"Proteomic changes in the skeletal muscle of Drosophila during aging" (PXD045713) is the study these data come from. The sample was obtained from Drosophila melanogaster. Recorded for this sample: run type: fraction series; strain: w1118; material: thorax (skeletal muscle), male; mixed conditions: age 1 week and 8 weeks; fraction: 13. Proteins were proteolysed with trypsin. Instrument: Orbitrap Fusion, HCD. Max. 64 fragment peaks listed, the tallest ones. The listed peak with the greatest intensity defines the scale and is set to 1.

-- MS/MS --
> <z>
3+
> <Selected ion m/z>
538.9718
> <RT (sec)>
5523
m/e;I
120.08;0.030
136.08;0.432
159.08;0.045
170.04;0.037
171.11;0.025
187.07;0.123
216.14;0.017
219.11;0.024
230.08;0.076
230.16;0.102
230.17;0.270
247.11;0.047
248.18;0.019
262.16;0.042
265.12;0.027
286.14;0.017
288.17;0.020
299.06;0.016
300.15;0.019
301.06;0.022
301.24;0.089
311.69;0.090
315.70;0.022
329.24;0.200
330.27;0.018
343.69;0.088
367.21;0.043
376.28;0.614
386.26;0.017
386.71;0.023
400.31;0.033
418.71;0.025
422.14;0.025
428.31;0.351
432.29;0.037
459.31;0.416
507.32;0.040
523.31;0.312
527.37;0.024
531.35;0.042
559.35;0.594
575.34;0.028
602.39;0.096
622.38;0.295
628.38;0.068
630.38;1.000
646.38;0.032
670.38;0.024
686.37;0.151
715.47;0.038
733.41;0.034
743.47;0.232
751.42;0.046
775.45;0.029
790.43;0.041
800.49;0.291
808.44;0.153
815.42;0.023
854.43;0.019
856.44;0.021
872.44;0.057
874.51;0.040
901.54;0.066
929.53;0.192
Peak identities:
376.28  y_1
523.31  y_2
262.16  y_2^2
686.37  y_3
343.69  y_3^2
815.42  y_4
872.44  y_5
329.24  b_1
428.31  b_2
559.35  b_3
630.38  b_4
743.47  b_5
800.49  b_6
929.53  b_7
459.31  y_2-CH4SO
230.16  y_2-CH4SO^2
622.38  y_3-CH4SO
311.69  y_3-CH4SO^2
751.42  y_4-CH4SO
808.44  y_5-CH4SO
854.43  y_5-H2O
301.24  a_1
400.31  a_2
531.35  a_3
602.39  a_4
715.47  a_5
901.54  a_7
159.08  internal-GE-CO
171.11  internal-LG
187.07  internal-GE
300.15  internal-LGE
136.08  Y immonium
230.17  whole tag
Suggested sequence: (tmt)-VVMALGEYM(ox)K(tmt), 99%
Formula: C67[13C]8H125N13[15N]2O19S2; Calculated mass: 1613.8927 Da; Matched intensity: 87%; Bonds covered: 9 of 9; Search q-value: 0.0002; Observed mass: 1613.894 Da; Order taken from the database: none